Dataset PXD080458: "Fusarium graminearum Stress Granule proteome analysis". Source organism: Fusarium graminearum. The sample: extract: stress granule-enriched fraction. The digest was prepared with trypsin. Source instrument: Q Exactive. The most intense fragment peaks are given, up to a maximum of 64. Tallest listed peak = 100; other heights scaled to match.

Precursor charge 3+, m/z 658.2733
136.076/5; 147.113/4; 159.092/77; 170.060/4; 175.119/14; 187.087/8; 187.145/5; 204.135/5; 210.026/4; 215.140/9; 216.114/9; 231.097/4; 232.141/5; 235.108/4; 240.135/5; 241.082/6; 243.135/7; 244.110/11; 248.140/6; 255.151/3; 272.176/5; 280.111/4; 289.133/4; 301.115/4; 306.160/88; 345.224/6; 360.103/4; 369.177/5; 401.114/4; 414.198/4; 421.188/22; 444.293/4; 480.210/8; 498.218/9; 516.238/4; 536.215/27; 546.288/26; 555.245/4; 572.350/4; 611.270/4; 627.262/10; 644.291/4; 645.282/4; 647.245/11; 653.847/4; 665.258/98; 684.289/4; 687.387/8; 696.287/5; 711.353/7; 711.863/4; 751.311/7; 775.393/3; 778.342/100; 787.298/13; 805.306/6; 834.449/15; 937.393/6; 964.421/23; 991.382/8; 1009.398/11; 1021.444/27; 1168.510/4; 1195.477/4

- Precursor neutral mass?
  1971.798 Da, i.e. (m/z − 1.00728) × 3.

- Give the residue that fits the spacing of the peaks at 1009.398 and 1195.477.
  A difference of 186.079 is observed; it matches tryptophan (W), residue mass 186.079.

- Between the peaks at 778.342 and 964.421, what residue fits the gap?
  Delta = 186.079; match: tryptophan (W) (residue mass 186.079).

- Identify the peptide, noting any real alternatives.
  EEKEEC[Carbamidomethyl]FGWLEDDMR - firm

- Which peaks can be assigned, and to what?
  159.092 immonium W, 175.119 y1, 215.140 internal LE-CO, 216.114 internal GW-CO, 231.097 a2, 241.082 b2-H2O, 243.135 internal LE, 244.110 internal GW, 289.133 y2-NH3, 306.160 y2, 360.103 internal EDD, 369.177 b3-H2O, 421.188 y3, 498.218 b4-H2O, 536.215 y4, 627.262 b5-H2O, 647.245 y5-H2O, 665.258 y5, 778.342 y6, 787.298 b6-H2O, 805.306 b6, 964.421 y7, 991.382 b8-H2O, 1009.398 b8, 1021.444 y8, 1168.510 y9, 1195.477 b9

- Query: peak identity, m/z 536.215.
  The peak at m/z 536.215 is y4: the last 4 residues (DDMR), charge 1+.

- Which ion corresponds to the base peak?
  At m/z 778.342 the ion is y6, which denotes the last 6 residues (LEDDMR), charge 1+.

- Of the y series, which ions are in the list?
  y1, y2, y3, y4, y5, y6, y7, y8 and y9.

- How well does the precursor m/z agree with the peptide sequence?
  The calculated m/z equals 658.2732; accordingly, the error equals +0.1 ppm.